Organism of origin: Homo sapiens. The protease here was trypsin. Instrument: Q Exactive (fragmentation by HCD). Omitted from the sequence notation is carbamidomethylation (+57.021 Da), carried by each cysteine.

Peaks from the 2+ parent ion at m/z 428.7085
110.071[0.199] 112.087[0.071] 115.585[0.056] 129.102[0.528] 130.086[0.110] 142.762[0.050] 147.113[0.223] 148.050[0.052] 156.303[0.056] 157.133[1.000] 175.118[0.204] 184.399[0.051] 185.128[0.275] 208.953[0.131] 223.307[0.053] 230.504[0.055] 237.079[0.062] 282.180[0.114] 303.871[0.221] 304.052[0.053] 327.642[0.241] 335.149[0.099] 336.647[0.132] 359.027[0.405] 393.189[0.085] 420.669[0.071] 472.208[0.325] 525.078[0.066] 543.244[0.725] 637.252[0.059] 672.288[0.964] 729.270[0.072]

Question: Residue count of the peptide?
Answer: Its length is 7 residues.

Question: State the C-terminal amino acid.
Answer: Arginine [R].

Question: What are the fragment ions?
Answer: 175.12 -> y(1), 335.15 -> y(2), 472.21 -> y(3), 543.24 -> y(4), 672.29 -> y(5), 336.65 -> y(5)^2+, 393.19 -> y(6)^2+, 185.13 -> b(2), 327.64 -> y(5)-H2O^2+, 157.13 -> a(2), 110.07 -> imm H, 112.09 -> imm R-NH3

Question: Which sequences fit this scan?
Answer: ALEAHCR [very strong]

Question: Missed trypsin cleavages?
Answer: The peptide contains none.

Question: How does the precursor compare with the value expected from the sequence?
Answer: From the calculated m/z, 428.7083, an error of +0.4 ppm follows.

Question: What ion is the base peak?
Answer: At m/z 157.133: a(2), corresponding to the first 2 residues (AL), charge 1+, minus CO.

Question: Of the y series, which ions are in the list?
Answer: y1, y2, y3, y4, y5 and y6.